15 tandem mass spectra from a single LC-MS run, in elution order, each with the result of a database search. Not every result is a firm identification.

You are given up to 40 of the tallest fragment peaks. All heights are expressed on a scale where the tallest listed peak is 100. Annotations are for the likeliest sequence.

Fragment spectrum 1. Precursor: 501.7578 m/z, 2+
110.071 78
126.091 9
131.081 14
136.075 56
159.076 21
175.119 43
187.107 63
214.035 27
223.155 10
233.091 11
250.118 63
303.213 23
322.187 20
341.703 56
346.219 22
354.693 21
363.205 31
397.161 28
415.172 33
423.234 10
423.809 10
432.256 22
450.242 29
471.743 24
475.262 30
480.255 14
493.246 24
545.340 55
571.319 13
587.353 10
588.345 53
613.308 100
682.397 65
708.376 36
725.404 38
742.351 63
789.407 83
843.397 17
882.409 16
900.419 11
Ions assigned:
y1 175.119
y2 346.219
y3 475.262
y4 588.345
y5 725.404
y5++ 363.205
b3 415.172
y4-NH3 571.319
y5-NH3 708.376
y5-NH3++ 354.693
b3-H2O 397.161
a2 250.118
parent-NH3++ 493.246
imm. H 110.071
imm. Y 136.075
Sequence: NYHIEK(carb)R
Certainty: 85%
Molecular formula: C43H67N15O13
Theoretical neutral mass: 1001.5043 Da
Error: -3.2 ppm
Protein match: Titin (Ttn, A2ASS6)
Precursor neutral mass: 1001.501 Da

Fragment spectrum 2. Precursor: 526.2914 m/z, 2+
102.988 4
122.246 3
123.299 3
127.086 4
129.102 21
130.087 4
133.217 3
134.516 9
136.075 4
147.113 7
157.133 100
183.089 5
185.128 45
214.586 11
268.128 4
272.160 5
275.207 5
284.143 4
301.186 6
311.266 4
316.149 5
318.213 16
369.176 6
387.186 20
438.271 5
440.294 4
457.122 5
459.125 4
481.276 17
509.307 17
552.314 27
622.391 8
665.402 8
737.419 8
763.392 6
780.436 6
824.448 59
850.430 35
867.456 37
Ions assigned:
y1 147.113
y2 318.213
y3 481.276
y4 552.314
y5 665.402
y7 867.456
b2 185.128
b3 272.160
b4 387.186
y1-H2O 129.102
y1-NH3 130.087
y2-NH3 301.186
y6-NH3 763.392
y7-NH3 850.430
b4-H2O 369.176
a2 157.133
int LSD 316.149
imm. Y 136.075
Sequence: ALSDIAYK(carb)K
Certainty: 90%
Molecular formula: C47H78N12O15
Theoretical neutral mass: 1050.5710 Da
Error: -2.6 ppm
Precursor neutral mass: 1050.568 Da

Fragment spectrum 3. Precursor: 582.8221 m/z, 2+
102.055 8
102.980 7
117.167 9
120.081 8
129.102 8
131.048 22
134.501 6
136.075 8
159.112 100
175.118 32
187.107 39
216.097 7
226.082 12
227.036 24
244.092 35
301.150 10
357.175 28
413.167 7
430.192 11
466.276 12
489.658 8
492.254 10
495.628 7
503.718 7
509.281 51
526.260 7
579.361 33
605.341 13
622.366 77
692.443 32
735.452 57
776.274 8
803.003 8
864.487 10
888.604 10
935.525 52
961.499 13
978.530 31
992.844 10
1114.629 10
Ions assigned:
y1 175.118
y3 509.281
y4 622.366
y5 735.452
y6 864.487
y7 978.530
b2 187.107
b3 301.150
b4 430.192
y3-NH3 492.254
y4-NH3 605.341
y7-NH3 961.499
b4-NH3 413.167
a2 159.112
int NE-CO 216.097
int NE-H2O 226.082
int NE 244.092
int NEL 357.175
imm. E 102.055
imm. Y 136.075
Sequence: SVNELIYK(carb)R
Certainty: 90%
Molecular formula: C51H85N15O16
Theoretical neutral mass: 1163.6299 Da
Error: -0.2 ppm
Protein match: Large ribosomal subunit protein uL30 (Rpl7, P14148)
Precursor neutral mass: 1163.630 Da

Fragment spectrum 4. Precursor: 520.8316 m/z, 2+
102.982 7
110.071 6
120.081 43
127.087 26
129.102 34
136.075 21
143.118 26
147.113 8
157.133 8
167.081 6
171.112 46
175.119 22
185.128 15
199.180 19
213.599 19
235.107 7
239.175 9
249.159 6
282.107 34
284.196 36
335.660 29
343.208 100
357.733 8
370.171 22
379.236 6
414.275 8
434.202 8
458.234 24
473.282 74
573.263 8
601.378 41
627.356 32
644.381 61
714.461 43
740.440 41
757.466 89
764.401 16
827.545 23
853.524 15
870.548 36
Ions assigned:
y1 175.119
y4 473.282
y5 644.381
y6 757.466
y6++ 379.236
y7 870.548
b2 171.112
b3 284.196
y5-NH3 627.356
y6-NH3 740.440
y7-NH3 853.524
a2 143.118
int AI-CO 157.133
int AI 185.128
Sequence: VAILK(carb)ANLR
Certainty: 90%
Molecular formula: C46H85N15O12
Theoretical neutral mass: 1039.6502 Da
Error: -1.5 ppm
Protein match: Transitional endoplasmic reticulum ATPase (Vcp, Q01853)
Precursor neutral mass: 1039.649 Da

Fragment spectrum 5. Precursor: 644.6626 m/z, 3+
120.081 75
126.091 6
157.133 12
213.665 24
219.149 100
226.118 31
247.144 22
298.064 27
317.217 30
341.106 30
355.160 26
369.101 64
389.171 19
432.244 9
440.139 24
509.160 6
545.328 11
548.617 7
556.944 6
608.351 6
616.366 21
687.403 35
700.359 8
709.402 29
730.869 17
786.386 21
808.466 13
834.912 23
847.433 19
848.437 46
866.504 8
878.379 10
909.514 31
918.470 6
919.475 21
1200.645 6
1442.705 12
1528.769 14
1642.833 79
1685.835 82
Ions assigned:
y4 608.351
y5 709.402
y6 808.466
y7 909.514
y10 1200.645
y12++ 730.869
y14 1685.835
b2 247.144
y13-NH3++ 786.386
y14-NH3++ 834.912
a2 219.149
int PQ 226.118
int PQE 355.160
imm. F 120.081
Sequence: FVPQEMGPHTVTVK(carb)YR
Certainty: 40%
Precursor neutral mass: 1930.966 Da

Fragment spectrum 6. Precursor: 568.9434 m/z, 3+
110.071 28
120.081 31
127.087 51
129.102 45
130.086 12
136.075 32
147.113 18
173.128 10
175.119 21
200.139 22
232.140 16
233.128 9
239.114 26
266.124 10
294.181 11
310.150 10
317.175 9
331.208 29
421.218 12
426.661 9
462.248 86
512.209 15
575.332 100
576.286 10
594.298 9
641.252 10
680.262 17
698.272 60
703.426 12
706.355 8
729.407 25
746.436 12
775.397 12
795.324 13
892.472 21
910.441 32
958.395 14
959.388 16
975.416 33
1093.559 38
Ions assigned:
y1 175.119
y2 232.140
y3 331.208
y4 462.248
y5 575.332
b2 239.114
b3 310.150
b5 512.209
b6 641.252
b7 698.272
b8 795.324
b9 958.395
b7-H2O 680.262
imm. H 110.071
imm. Y 136.075
Sequence: THASDEGPYK(ac)LMVGR via the M+2 peak
Certainty: 99%
Molecular formula: C73H115N21O24S
Theoretical neutral mass: 1701.8145 Da
Protein match: Titin (Ttn, A2ASS6)
Precursor neutral mass: 1703.808 Da (M+2 peak)

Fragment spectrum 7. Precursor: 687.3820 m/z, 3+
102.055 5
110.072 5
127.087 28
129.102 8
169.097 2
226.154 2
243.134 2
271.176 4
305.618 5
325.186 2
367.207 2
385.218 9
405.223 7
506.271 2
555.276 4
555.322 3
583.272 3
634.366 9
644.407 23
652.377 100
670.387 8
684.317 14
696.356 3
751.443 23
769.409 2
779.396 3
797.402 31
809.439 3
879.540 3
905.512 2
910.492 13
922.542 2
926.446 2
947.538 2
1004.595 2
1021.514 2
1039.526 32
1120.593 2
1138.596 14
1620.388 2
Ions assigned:
y3 385.218
y5 555.322
y6 652.377
y7 751.443
b5 555.276
b6 684.317
b7 797.402
b8 910.492
b9 1039.526
b10 1138.596
y1-H2O 129.102
y3-H2O 367.207
y6-H2O 634.366
b7-H2O 779.396
b9-H2O 1021.514
b10-H2O 1120.593
a7 769.409
int PA 169.097
int EI 243.134
int PVQ 325.186
int PAVH 405.223
int PAVHT 506.271
int PVQEE 583.272
int PVQEEI 696.356
imm. E 102.055
imm. H 110.072
Sequence: TPVQEEIIEVK(ac)VPAVHTK via the M+1 peak
Certainty: 99%
Molecular formula: C93H155N23O29
Theoretical neutral mass: 2058.1361 Da
Protein match: Titin (Ttn, A2ASS6)
Precursor neutral mass: 2059.124 Da (M+1 peak)

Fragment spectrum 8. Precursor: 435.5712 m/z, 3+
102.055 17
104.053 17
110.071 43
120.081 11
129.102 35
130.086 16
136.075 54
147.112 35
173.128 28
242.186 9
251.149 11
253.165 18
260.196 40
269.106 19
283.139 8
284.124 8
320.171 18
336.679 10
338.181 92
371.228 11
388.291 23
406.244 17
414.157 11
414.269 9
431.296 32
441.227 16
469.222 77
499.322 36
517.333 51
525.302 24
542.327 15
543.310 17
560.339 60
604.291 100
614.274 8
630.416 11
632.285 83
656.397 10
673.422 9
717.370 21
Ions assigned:
y1 147.112
y2 260.196
y3 431.296
y4 560.339
y5 673.422
b3 338.181
b4 469.222
b5 632.285
y1-H2O 129.102
y1-NH3 130.086
y2-H2O 242.186
y3-NH3 414.269
y4-H2O 542.327
y4-NH3 543.310
y5-NH3 656.397
b3-H2O 320.171
b5-H2O 614.274
a2 173.128
a4 441.227
a5 604.291
int LH 251.149
int HM 269.106
imm. E 102.055
imm. M 104.053
imm. H 110.071
imm. Y 136.075
Sequence: SLHMYLEK(carb)LK
Certainty: 90%
Molecular formula: C59H97N15O16S
Theoretical neutral mass: 1303.6958 Da
Error: -3.1 ppm
Protein match: Enoyl-CoA delta isomerase 1, mitochondrial (Eci1, P42125)
Precursor neutral mass: 1303.692 Da

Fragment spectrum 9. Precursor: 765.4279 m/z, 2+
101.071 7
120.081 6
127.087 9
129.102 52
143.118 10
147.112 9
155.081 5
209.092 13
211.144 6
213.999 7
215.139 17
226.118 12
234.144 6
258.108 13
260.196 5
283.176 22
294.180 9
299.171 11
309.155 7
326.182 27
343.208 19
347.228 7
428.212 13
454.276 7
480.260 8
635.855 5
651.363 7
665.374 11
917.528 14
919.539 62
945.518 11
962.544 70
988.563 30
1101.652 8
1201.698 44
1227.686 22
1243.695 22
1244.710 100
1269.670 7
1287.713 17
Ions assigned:
y1 147.112
y2 234.144
y3 347.228
y8 917.528
y9 988.563
y10 1101.652
b3 299.171
b4 428.212
y1-H2O 129.102
a2 143.118
imm. Q 101.071
Sequence: GIQEIADSVK(ac)VLSK via the M+1 peak
Certainty: 90%
Molecular formula: C67H117N17O23
Theoretical neutral mass: 1527.8508 Da
Protein match: Pyruvate dehydrogenase protein X component, mitochondrial (Pdhx, Q8BKZ9)
Precursor neutral mass: 1528.841 Da (M+1 peak)

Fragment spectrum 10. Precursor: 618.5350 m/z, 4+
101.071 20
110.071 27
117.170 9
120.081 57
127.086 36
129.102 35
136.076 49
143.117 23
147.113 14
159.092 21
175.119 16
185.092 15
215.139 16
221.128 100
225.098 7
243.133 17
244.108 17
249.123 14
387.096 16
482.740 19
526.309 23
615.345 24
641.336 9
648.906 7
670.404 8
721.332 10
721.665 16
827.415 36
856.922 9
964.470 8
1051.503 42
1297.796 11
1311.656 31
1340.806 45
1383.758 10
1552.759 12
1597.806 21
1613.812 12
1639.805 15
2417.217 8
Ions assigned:
y1 175.119
y4 526.309
y5 641.336
y6 827.415
y7 964.470
y7++ 482.740
y8 1051.503
y10 1311.656
b2 249.123
a2 221.128
int IT 215.139
int SH 225.098
imm. Q 101.071
imm. H 110.071
imm. F 120.081
imm. Y 136.076
imm. K(ac) 143.117
imm. W 159.092
Sequence: TFQDC(cam)YSSK(ac)FLSHWDHITR via the M+1 peak
Certainty: 90%
Molecular formula: C111H156N30O33S
Theoretical neutral mass: 2469.1172 Da
Precursor neutral mass: 2470.111 Da (M+1 peak)

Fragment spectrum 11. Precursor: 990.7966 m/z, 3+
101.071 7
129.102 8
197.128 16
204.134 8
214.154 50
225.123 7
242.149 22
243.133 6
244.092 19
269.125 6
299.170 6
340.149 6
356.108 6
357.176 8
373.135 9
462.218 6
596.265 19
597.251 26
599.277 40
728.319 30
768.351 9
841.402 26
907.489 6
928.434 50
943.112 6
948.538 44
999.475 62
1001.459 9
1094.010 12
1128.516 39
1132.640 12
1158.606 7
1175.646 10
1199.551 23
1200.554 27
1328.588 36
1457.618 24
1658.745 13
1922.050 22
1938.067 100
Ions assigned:
y2 204.134
y4 462.218
y5 599.277
y6 728.319
y7 841.402
y8 928.434
y9 999.475
y10 1128.516
y11 1199.551
y12 1328.588
b2 242.149
b3 357.176
y1-H2O 129.102
b2-NH3 225.123
b3-NH3 340.149
b5-H2O 596.265
b5-NH3 597.251
a1 101.071
a2 214.154
int EL 243.133
int DQ 244.092
int DQE 373.135
y11 13C 1200.554
Sequence: QIDQEK(ac)SELQASLEEAEASLEHEEGK via the M+1 peak
Certainty: 85%
Not ruled out: QIDQEK(ac)SELQ(deam)ASLEEAEASLEHEEGK 15%
The extra dalton could be deamidation or an isotope peak.
Molecular formula: C123H197N33O52
Theoretical neutral mass: 2968.3785 Da
Protein match: Myosin-4 (Myh4, Q5SX39)
Precursor neutral mass: 2969.368 Da (M+1 peak)

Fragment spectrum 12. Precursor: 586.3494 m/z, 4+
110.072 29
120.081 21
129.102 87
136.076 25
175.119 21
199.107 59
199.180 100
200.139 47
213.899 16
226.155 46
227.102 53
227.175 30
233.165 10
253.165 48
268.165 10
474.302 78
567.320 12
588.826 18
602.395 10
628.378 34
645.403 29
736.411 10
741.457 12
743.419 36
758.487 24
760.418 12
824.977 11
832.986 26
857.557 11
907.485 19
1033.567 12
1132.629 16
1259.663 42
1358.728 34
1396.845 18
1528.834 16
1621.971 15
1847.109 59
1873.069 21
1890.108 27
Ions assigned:
y1 175.119
y4 474.302
y5 645.403
y6 758.487
y7 857.557
y14++ 832.986
y16 1890.108
b2 227.175
b13++ 743.419
y5-NH3 628.378
y6-NH3 741.457
a2 199.180
Sequence: LLPEPKPQPKEEVVLK(carb)SVLR
Certainty: 40%
Precursor neutral mass: 2341.368 Da

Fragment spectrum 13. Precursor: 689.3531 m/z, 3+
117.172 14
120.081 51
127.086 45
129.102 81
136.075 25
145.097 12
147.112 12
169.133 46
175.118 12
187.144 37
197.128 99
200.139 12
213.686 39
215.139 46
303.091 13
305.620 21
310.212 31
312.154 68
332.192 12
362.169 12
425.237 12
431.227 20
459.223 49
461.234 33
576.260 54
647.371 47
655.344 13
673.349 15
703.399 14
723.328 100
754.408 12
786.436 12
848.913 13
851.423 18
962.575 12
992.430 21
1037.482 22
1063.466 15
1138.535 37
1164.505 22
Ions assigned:
y1 147.112
y3 332.192
y4 461.234
y5 576.260
y6 723.328
y6++ 362.169
b2 215.139
b7 786.436
y1-H2O 129.102
y2-H2O 200.139
b2-H2O 197.128
b3-H2O 310.212
a2 187.144
int PVD 312.154
int LPVD 425.237
int PVDF 459.223
imm. F 120.081
Sequence: ITLPVDFVTADK(ac)FDENAK via the M+1 peak
Certainty: 90%
Molecular formula: C94H145N21O31
Theoretical neutral mass: 2064.0415 Da
Protein match: Phosphoglycerate kinase 1 (Pgk1, P09411)
Precursor neutral mass: 2065.037 Da (M+1 peak)

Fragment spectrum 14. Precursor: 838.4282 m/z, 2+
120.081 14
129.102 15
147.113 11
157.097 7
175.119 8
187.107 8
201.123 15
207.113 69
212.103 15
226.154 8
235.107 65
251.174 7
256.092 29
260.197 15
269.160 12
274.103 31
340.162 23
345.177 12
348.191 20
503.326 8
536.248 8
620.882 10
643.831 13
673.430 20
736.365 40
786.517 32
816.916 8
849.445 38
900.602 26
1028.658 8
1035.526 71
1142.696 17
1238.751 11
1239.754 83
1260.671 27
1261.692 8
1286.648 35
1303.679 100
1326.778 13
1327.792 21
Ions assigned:
y1 175.119
y4 536.248
y6 736.365
y7 849.445
y8 1035.526
b3 274.103
b3-H2O 256.092
Sequence: GTDVPK(ac)WISIMTER via the M+1 peak
Certainty: 90%
Molecular formula: C74H119N19O23S
Theoretical neutral mass: 1673.8447 Da
Protein match: Annexin A2 (Anxa2, P07356)
Precursor neutral mass: 1674.842 Da (M+1 peak)

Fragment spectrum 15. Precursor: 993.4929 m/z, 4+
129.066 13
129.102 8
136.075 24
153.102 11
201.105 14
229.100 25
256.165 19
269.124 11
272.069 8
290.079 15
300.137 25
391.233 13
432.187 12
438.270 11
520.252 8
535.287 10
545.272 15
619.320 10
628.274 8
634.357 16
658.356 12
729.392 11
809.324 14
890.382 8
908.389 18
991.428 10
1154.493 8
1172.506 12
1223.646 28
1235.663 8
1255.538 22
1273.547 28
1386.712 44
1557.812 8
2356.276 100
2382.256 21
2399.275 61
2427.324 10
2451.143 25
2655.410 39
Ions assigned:
y3 391.233
y5 535.287
y6 634.357
y12 1223.646
y13 1386.712
y14 1557.812
y22 2399.275
y23++ 1235.663
b2 290.079
b7 809.324
b8 908.389
b10 1172.506
b11 1273.547
y1-H2O 129.102
y22-NH3 2382.256
b2-H2O 272.069
b8-H2O 890.382
b9-H2O 991.428
b10-H2O 1154.493
b11-H2O 1255.538
b11-H2O++ 628.274
int PM-CO 201.105
int PM 229.100
int PGN 269.124
int PMA 300.137
int PGNY 432.187
int PEGHV 520.252
int PGNYL 545.272
int PEGHVV 619.320
int PGNYLI 658.356
imm. Y 136.075
Sequence: EC(cam)PEGHVVTYTPMAPGNYLIAIK(carb)YGGPQHIVGSPFK
Certainty: 40%
Precursor neutral mass: 3969.942 Da

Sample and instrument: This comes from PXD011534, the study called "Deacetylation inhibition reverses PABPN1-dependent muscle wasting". The biological source of the sample is Mus musculus. The study asks how reduced PABPN1 levels cause muscle wasting by comparing proteome and acetylome of mouse muscles expressing shRNA against PABPN1 with control muscles. Acetylated peptides were enriched with anti-acetyl-lysine beads and analysed alongside total proteomes. Muscle protein reduced (DTT), alkylated (IAA), trypsin-digested; acetyl-lysine peptides enriched with PTMScan immunoaffinity beads, C18 cleanup; one-hour gradient on Q Exactive HF, technical duplicates. Recorded for this sample: genotype: PABPN1 knockdown (shRNA); extract: acetyl-lysine peptide enrichment. The digestion used trypsin.